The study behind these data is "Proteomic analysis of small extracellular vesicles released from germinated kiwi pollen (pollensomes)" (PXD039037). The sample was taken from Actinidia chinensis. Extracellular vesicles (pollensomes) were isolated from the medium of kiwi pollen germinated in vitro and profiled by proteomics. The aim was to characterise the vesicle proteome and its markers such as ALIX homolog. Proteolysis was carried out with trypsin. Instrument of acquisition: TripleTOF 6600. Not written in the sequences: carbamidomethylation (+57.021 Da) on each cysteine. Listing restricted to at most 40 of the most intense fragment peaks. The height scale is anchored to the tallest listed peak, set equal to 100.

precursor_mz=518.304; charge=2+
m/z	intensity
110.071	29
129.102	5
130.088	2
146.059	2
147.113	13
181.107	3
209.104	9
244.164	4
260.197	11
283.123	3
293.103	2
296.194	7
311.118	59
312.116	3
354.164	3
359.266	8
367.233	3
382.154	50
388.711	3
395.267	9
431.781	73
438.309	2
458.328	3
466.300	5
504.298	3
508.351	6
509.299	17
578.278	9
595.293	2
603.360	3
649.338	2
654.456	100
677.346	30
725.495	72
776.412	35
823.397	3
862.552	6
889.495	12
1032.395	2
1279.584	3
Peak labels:
147.113  y1 +K
260.197  y2 +L
359.266  y3 +V
458.328  y4 +V
654.456  y6 +PV
725.495  y7 +A
862.552  y8 +H
431.781  y8 2+
311.118  b2 +[Acetyl]-MH
382.154  b3 +A
578.278  b5 +PV
677.346  b6 +V
776.412  b7 +V
388.711  b7 2+
889.495  b8 +L
129.102  y1-H2O
130.088  y1-NH3
293.103  b2-H2O
283.123  a2
354.164  a3
509.299  parent-H2O 2+
181.107  internal HA-CO
209.104  internal HA
367.233  internal APVV
395.267  internal PVVV
508.351  internal PVVVL
110.071  H immonium
Rank 1: [Acetyl]-MHAPVVVLK
Posterior probability: 0.99
Mods: acetylation on the N-terminus
Formula: C48H82N12O11S
Monoisotopic mass: 1034.5947 Da
Explained intensity: 93%
Bond coverage: 7 of 8
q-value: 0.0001
From protein: T-complex protein 1 subunit gamma (CEY00_Acc18148, A0A2R6QGP9)
Protein positions: 1-9
Precursor neutral mass: 1034.593 Da
Order not fixed by the main ion series: P4-V5